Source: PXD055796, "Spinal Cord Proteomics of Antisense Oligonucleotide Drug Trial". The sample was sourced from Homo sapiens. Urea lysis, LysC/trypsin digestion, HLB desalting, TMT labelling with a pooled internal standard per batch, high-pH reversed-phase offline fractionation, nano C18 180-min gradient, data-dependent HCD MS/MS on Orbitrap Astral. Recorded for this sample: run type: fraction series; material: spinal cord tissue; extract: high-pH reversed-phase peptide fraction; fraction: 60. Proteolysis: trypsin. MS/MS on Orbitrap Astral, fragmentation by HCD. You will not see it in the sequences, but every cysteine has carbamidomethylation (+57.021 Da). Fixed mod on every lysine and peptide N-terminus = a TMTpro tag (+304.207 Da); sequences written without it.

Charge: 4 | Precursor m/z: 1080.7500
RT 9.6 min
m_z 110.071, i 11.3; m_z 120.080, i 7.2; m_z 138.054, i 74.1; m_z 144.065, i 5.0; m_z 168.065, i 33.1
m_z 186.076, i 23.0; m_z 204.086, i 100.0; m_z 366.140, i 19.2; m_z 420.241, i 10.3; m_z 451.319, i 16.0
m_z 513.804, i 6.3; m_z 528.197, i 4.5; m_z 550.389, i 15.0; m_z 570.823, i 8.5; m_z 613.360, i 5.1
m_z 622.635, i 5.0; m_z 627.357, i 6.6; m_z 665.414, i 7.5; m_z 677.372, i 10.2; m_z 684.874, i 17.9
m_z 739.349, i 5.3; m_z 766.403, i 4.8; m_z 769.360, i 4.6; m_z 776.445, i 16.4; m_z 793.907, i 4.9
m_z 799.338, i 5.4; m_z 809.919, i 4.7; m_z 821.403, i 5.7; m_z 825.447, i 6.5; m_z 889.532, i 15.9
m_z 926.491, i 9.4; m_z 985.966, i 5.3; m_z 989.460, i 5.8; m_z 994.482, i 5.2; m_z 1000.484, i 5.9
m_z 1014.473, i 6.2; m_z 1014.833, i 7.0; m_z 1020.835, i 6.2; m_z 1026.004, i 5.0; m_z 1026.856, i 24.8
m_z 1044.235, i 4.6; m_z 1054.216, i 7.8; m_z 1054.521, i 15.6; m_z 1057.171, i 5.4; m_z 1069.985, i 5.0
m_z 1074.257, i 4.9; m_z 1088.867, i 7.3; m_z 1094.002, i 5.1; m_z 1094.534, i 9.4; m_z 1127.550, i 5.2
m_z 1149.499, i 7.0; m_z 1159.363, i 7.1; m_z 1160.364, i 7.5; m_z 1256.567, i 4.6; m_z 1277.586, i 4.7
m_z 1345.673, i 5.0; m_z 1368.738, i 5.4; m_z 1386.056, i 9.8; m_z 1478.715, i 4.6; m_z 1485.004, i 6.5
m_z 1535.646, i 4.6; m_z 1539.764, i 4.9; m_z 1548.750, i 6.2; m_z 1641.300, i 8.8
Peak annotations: 451.319: y(1) +K | 550.389: y(2) +V | 665.414: y(3) +D | 825.447: y(4) +C | 926.491: y(5) +T | 1345.673: y(9) | 420.241: b(1) +D | 677.372: b(4) +GSI | 776.445: b(5) +V | 889.532: b(6) +I | 513.804: b(7)^2+ +H | 570.823: b(8)^2+ +N | 627.357: b(9)^2+ +L | 1368.738: b(10) +D | 684.874: b(10)^2+ | 766.403: b(11)^2+ +Y | 809.919: b(12)^2+ +S | 1127.550: b(18)^2+ | 994.482: b(16)-H2O^2+ | 1256.567: b(20)-NH3^2+ | 138.054: ox HexNAc fragment | 144.065: ox HexNAc fragment | 168.065: ox HexNAc-2H2O | 186.076: ox HexNAc-H2O | 204.086: ox HexNAc | 366.140: ox HexHexNAc | 528.197: ox Hex2HexNAc | 1026.856: Y0^3+ | 1094.534: Y1^3+ | 1539.764: Y0^2+ | 1641.300: Y1^2+ | 110.071: immonium H | 120.080: immonium F
Best candidate: DGSIVIHNLDYSDN(HexNAc3Hex3Fuc1)GTFTCDVK, 0.90
Matched intensity: 73% | Bond coverage: 16 of 21 | From protein: Myelin protein P0 (MPZ, P25189) | Observed mass: 4318.971 Da